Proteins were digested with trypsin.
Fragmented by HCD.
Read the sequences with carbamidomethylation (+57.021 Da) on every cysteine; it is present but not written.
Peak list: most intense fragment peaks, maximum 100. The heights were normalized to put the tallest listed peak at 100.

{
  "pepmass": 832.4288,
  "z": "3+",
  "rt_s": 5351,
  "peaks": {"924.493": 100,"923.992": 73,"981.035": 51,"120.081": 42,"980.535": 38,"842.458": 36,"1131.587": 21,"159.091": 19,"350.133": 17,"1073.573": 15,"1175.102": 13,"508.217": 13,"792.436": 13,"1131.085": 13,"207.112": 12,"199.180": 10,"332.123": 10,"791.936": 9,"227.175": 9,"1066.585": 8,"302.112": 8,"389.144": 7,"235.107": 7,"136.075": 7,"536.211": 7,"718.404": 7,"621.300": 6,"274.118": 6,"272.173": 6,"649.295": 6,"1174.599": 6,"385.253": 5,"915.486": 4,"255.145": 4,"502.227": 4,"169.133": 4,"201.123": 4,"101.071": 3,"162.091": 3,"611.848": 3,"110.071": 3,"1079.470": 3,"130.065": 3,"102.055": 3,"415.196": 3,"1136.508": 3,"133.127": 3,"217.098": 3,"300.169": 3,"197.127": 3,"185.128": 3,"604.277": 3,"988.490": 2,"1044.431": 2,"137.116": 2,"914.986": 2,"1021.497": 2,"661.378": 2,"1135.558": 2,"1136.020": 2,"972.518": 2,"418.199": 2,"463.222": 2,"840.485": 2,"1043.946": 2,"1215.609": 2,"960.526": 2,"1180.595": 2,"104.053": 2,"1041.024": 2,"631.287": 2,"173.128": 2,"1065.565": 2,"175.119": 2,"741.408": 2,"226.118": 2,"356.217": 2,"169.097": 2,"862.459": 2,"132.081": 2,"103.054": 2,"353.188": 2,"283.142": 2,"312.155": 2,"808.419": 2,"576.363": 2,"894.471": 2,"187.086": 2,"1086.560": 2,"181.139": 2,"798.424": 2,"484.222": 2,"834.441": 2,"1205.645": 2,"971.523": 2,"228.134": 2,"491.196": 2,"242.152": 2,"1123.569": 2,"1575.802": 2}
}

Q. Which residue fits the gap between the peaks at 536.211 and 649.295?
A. The gap is 113.084, which matches leucine or isoleucine (L/I), residue mass 113.084.

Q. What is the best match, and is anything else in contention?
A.
  FSDWLYTFNVRPEVVQEIPR | 0.99

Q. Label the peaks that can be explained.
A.
m/z 101.07: imm. Q
m/z 102.06: imm. E
m/z 120.08: imm. F
m/z 136.08: imm. Y
m/z 159.09: imm. W
m/z 175.12: y1
m/z 207.11: a2
m/z 217.10: b2-H2O
m/z 228.13: internal VQ
m/z 235.11: b2
m/z 255.15: y2-NH3
m/z 272.17: y2
m/z 274.12: internal DW-CO
m/z 300.17: internal WL
m/z 302.11: internal DW
m/z 332.12: b3-H2O
m/z 350.13: b3
m/z 385.25: y3
m/z 389.14: internal SDW
m/z 415.20: internal DWL
m/z 502.23: internal SDWL
m/z 508.22: a4
m/z 536.21: b4
m/z 611.85: y10(2+)
m/z 621.30: a5
m/z 631.29: b5-H2O
m/z 649.30: b5
m/z 661.38: y11(2+)
m/z 718.40: y12(2+)
m/z 791.94: y13(2+)
m/z 792.44: y13(2+) M+1
m/z 840.49: y7
m/z 842.46: y14(2+)
m/z 914.99: y15-H2O(2+)
m/z 915.49: y15-NH3(2+)
m/z 923.99: y15(2+)
m/z 924.49: y15(2+) M+1
m/z 971.52: y16-H2O(2+)
m/z 980.54: y16(2+)
m/z 981.04: y16(2+) M+1
m/z 1066.59: y9
m/z 1073.57: y17(2+)
m/z 1131.09: y18(2+)
m/z 1131.59: y18(2+) M+1
m/z 1174.60: y19(2+)
m/z 1175.10: y19(2+) M+1

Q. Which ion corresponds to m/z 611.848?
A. mz=611.848; ion=y10(2+); description=the last 10 residues (RPEVVQEIPR), charge 2+

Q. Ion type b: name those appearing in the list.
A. b2, b3, b4 and b5.

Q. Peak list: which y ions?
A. y1, y2, y3, y7, y9, y10, y11, y12, y13, y14, y15, y16, y17, y18 and y19.

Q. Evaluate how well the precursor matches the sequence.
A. A theoretical m/z of 832.4288 puts the error at 0.0 ppm.